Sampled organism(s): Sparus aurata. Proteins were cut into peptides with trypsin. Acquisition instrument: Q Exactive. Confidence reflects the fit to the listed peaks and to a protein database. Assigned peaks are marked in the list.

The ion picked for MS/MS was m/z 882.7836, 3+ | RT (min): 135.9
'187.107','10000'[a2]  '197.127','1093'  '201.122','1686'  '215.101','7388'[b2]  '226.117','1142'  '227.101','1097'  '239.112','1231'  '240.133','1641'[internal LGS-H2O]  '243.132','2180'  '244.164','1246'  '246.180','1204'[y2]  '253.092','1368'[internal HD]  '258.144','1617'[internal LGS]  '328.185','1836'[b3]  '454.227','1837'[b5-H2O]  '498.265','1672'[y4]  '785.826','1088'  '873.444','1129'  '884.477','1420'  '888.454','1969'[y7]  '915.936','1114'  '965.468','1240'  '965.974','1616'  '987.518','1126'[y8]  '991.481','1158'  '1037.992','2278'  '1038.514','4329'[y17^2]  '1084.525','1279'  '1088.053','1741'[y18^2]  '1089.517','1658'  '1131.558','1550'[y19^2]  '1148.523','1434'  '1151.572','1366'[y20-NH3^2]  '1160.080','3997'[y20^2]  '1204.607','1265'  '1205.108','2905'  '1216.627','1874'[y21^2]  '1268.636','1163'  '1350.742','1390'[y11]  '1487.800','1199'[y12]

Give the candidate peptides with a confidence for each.
DVLGSVSC(cam)VNQHHLLVNYLHDVK
ID confidence: 0.99